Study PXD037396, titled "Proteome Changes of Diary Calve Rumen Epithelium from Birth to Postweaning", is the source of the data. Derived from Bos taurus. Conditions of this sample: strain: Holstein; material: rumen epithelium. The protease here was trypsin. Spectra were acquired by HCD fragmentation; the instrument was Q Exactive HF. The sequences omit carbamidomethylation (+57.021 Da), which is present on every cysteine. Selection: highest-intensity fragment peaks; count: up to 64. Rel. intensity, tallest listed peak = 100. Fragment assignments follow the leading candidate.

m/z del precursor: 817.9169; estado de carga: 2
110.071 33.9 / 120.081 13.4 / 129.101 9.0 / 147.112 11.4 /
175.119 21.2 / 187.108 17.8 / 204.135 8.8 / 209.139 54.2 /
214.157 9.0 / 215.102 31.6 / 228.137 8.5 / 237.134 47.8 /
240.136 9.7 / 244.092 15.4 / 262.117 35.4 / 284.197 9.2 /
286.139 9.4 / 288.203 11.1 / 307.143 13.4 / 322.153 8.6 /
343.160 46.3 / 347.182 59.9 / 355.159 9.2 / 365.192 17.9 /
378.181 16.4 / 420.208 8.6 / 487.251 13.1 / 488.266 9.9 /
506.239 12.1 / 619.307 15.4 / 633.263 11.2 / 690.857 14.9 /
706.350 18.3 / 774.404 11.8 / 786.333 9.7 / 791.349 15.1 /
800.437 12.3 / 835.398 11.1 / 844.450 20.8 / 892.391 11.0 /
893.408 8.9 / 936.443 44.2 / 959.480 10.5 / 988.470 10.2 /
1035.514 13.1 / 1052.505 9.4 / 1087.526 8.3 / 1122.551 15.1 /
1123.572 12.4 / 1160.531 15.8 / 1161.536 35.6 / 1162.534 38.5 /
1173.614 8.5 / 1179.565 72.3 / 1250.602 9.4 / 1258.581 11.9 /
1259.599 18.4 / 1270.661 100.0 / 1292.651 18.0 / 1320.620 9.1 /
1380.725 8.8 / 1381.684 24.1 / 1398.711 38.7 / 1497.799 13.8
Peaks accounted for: 175.119 is y1 +R, 288.203 is y2 +L, 844.450 is y7, 959.480 is y8 +D, 1173.614 is y10 +TL, 1270.661 is y11 +P, 1398.711 is y12 +Q, 1497.799 is y13 +V, 237.134 is b2 +HV, 365.192 is b3 +Q, 1380.725 is y12-H2O, 1381.684 is y12-NH3, 690.857 is y12-H2O(2+), 347.182 is b3-H2O, 209.139 is a2, 343.160 is internal DLN, 110.071 is immonium H
Matches:
- HVQPTLDLNEAELR (confidence 90%)
PTMs: none
Chemical formula: C70H115N21O24
Calculated mass: 1633.8424 Da
Matched intensity: 42%
Bonds covered: 8 of 13
Neutral mass: 1633.819 Da
Residues the ladder does not order: T5-L6, L8-E12
Further peaks fit a co-eluting peptide: VNQIGSVTESLQACK, 2+, precursor 817.41. Ions: 147.112 is y1, 307.143 is y2, 378.181 is y3, 506.239 is y4, 706.350 is y6, 835.398 is y7, 936.443 is y8, 1035.514 is y9, 1122.551 is y10, 1179.565 is y11, 1292.651 is y12